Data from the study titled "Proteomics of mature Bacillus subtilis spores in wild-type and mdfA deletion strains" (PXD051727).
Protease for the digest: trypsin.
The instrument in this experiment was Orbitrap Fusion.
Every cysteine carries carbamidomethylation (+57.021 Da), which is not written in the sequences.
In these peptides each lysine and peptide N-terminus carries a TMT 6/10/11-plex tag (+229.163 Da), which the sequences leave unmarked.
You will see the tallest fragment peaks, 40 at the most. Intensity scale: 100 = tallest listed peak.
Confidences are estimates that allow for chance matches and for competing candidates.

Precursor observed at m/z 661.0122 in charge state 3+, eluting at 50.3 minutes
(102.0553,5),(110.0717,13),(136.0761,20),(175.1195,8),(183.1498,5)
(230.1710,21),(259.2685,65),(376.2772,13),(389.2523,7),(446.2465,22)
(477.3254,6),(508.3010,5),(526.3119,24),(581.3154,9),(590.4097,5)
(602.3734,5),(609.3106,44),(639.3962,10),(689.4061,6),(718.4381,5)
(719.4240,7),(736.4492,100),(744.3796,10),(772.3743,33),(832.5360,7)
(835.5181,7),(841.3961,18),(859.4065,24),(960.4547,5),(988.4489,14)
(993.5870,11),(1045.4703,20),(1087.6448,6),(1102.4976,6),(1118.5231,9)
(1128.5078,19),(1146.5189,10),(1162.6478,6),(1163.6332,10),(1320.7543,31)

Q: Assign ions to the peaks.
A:
175.1195: y1 +R
389.2523: y3 +TL
526.3119: y4 +H
639.3962: y5 +L
736.4492: y6 +P
835.5181: y7 +V
993.5870: y9 +GT
446.2465: b2 +SE
609.3106: b3 +Y
772.3743: b4 +Y
859.4065: b5 +S
988.4489: b6 +E
1045.4703: b7 +G
1146.5189: b8 +T
508.3010: y4-H2O
718.4381: y6-H2O
719.4240: y6-NH3
841.3961: b5-H2O
1128.5078: b8-H2O
581.3154: a3
744.3796: a4
960.4547: a6
1118.5231: a8
102.0553: Imm-E
110.0717: Imm-H
136.0761: Imm-Y
230.1710: cleaved tag

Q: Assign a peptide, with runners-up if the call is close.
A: {"SEYYSEGTVPLHTLR": 0.99}

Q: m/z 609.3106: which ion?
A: m/z 609.3106 is identified as b3, representing the first 3 residues (SEY), charge 1+.

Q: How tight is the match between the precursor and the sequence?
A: The m/z calculates to 661.0125, so the error is -0.4 ppm.

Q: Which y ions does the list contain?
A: y1, y3, y4, y5, y6, y7 and y9.

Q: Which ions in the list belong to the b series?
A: b2, b3, b4, b5, b6, b7 and b8.